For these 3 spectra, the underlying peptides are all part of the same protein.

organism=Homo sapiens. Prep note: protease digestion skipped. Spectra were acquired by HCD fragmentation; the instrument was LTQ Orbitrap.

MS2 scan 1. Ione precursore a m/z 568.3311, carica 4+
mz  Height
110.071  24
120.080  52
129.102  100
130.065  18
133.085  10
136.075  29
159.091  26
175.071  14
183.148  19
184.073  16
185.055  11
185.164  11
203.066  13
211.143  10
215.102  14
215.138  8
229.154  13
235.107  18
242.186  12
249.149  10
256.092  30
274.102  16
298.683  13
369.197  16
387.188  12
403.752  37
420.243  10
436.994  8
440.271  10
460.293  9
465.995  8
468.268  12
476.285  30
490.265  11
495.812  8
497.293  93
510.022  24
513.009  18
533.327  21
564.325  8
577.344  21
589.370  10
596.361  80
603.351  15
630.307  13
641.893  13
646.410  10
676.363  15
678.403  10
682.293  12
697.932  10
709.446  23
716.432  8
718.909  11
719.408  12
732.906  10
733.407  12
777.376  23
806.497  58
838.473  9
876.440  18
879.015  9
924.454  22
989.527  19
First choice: DSAIKDFVLKYALPLVGHRK - 0.99
Assignments:
110.071	imm(H)
120.080	imm(F)
129.102	y1-H2O
136.075	imm(Y)
175.071	a2
183.148	int. LP-CO
185.055	b2-H2O
203.066	b2
211.143	int. LP
235.107	int. YA
242.186	int. IK
249.149	y4^2+
256.092	b3-H2O
274.102	b3
298.683	y5^2+
387.188	b4
403.752	y7^2+
440.271	y3
460.293	y8^2+
476.285	int. LKYA
490.265	int. KDFV
495.812	y9^2+
497.293	y4
577.344	y10^2+
596.361	y5
630.307	b6
676.363	b12^2+
697.932	y12^2+
709.446	y6
732.906	b13^2+
733.407	b13^2+ isotope
777.376	b7
806.497	y7
876.440	b8
989.527	b9

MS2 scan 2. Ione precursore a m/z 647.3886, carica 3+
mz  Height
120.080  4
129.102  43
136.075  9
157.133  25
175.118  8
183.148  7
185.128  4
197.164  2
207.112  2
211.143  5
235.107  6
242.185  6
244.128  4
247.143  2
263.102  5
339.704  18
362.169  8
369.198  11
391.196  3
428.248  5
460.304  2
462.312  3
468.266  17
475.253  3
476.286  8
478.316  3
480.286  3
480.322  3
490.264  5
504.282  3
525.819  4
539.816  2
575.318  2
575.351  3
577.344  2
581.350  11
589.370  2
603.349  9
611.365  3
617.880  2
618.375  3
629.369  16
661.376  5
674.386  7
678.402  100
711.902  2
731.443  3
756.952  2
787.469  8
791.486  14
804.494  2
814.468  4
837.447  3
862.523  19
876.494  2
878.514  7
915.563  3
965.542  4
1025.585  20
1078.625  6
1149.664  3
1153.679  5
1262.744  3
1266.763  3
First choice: AIKDFVLKYALPLVGHR - 0.99
Assignments:
120.080	imm(F)
136.075	imm(Y)
157.133	a2
175.118	y1
183.148	int. LP-CO
185.128	b2
207.112	int. YA-CO
211.143	int. LP
235.107	int. YA
242.185	int. IK
244.128	int. KD
247.143	int. FV
263.102	int. DF
339.704	y6^2+
362.169	int. DFV
369.198	y3
391.196	int. KDF
428.248	b4
468.266	y4
475.253	int. DFVL
476.286	int. LKYA
490.264	int. KDFV
504.282	int. IKDF
539.816	b9^2+
575.318	b5
577.344	y10^2+
581.350	y5
661.376	y6-NH3
674.386	b6
678.402	y6
756.952	y13^2+
787.469	b7
791.486	y7
814.468	y14^2+
862.523	y8
878.514	y15^2+
915.563	b8
1025.585	y9
1078.625	b9
1149.664	b10
1153.679	y10
1262.744	b11
1266.763	y11

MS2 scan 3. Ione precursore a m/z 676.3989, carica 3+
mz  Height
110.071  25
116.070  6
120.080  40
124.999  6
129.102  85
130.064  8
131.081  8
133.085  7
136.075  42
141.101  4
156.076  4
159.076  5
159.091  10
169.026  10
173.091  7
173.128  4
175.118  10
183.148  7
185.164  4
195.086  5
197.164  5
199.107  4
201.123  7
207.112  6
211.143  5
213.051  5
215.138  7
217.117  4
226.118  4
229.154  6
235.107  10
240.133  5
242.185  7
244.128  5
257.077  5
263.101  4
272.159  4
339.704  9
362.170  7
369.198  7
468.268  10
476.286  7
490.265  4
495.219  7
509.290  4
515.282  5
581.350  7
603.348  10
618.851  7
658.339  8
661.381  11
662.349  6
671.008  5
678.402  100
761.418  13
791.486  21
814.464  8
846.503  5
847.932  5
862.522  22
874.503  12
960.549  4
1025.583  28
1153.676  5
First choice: SAIKDFVLKYALPLVGHR - 0.99
Assignments:
110.071	imm(H)
120.080	imm(F)
131.081	a2
136.075	imm(Y)
159.076	b2
175.118	y1
183.148	int. LP-CO
195.086	int. GH
207.112	int. YA-CO
211.143	int. LP
235.107	int. YA
242.185	int. IK
244.128	int. KD
263.101	int. DF
272.159	b3
339.704	y6^2+
362.170	int. DFV
369.198	y3
468.268	y4
476.286	int. LKYA
490.265	int. KDFV
515.282	b5
581.350	y5
618.851	b11^2+
661.381	y6-NH3
662.349	b6
678.402	y6
761.418	b7
791.486	y7
814.464	y14^2+
846.503	a8
862.522	y8
874.503	b8
1025.583	y9
1153.676	y10

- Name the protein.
  Protein disulfide-isomerase A4 (PDIA4, P13667).

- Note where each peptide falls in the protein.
  DSAIKDFVLKYALPLVGHRK (382-401), SAIKDFVLKYALPLVGHR (383-400), AIKDFVLKYALPLVGHR (384-400).

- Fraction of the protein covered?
  The protein has 645 residues and they cover 20 of them (3%).